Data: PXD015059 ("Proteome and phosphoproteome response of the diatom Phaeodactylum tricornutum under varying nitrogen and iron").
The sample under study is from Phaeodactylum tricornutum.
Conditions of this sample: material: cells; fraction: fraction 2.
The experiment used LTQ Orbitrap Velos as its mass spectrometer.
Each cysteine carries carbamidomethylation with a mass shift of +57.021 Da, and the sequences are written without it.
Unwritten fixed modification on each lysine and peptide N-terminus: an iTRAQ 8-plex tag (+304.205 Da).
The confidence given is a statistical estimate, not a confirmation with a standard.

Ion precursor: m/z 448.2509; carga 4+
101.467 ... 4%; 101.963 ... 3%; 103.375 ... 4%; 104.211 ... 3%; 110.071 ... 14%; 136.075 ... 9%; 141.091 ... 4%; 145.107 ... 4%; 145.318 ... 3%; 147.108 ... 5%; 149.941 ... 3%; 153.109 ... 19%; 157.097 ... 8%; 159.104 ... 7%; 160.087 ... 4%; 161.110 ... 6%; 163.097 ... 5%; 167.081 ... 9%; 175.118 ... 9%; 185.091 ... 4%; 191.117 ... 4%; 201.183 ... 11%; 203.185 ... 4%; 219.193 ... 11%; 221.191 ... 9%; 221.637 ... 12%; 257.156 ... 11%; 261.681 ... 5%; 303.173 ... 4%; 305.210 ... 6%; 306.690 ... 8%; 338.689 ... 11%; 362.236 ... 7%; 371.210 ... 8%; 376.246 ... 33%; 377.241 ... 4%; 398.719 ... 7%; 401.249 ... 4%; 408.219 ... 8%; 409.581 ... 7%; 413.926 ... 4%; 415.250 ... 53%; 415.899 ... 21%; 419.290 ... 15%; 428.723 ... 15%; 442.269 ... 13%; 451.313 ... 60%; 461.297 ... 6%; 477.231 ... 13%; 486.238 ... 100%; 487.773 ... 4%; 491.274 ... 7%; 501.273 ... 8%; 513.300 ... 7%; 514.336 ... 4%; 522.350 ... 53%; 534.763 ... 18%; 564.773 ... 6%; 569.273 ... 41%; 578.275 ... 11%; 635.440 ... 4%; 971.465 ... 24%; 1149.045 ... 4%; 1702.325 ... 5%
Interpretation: HAVEDDPSLAK
Match confidence: confident, 99%
PTMs: only the fixed ones; Formula: C64[13C]14H128N20[15N]2O25; Mass error: -4.8 ppm; Matched intensity: 56%; Observed mass: 1788.974 Da; Order not shown by the fragments: none
Fragment annotation: y1 +K (451.31) | y2 +A (522.35) | y2^2 (261.68) | y3 +L (635.44) | b1 +H (442.27) | b1^2 (221.64) | b2 +A (513.30) | b2^2 (257.16) | b3^2 +V (306.69) | b4^2 +E (371.21) | b5^2 +D (428.72) | b6 +D (971.47) | b6^2 (486.24) | b7^2 +P (534.76) | b8^2 +S (578.28) | y5-18^2 (401.25) | b6-18^2 (477.23) | b8-18^2 (569.27) | int. PS-28 (157.10) | int. PS-18 (167.08) | int. PS (185.09) | imm(H) (110.07) | cleaved tag (305.21)